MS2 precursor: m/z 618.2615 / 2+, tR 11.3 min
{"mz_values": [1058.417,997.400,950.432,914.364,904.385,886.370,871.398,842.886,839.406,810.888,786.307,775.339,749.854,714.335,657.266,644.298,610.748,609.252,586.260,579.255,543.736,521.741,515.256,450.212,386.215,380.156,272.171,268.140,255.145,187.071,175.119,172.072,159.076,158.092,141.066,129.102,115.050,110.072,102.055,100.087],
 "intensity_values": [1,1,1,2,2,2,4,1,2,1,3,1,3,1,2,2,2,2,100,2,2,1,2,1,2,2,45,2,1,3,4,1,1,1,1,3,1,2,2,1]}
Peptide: [Gln->pyro-Glu]-QREMEEQM[Oxidation]R 90%
Modified residues: cyclisation to pyroglutamate on the N-terminus and oxidation on M8
Theoretical neutral mass: 1234.5071 Da
Precursor mass error: +1.1 ppm
Explained intensity: 63%
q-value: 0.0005
Source protein: Splicing factor, proline- and glutamine-rich (SFPQ, P23246)
Residues: 582-590
Protein's organism: Homo sapiens
Marked peaks:
- imm. E, 102.06
- y1-17, 158.09
- y1, 175.12
- b2, 268.14
- b3-17, 380.16
- y3-64, 386.22
- y3, 450.21
- y4-64, 515.26
- y4, 579.26
- prec-64(2+), 586.26
- prec-18(2+), 609.25
- y5-64, 644.30
- b5, 657.27
- y6-64, 775.34
- b6, 786.31
- a7, 886.37
- y7-64, 904.39
- b7, 914.36
- b8-64, 997.40

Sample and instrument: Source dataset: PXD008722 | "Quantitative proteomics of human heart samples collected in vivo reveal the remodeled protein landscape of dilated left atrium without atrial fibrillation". The sample is from Homo sapiens. Deep label-free proteomics of cardiac biopsies taken during mitral valve surgery from patients with mitral valve regurgitation and dilated left atrium but no atrial fibrillation, comparing right atrium, left atrium and left ventricle. These runs cover only right atrial biopsies from three individuals, each pre-fractionated into 12 high-pH fractions. Cleavage enzyme: trypsin. Fragmentation was carried out by HCD, with Q Exactive as the instrument.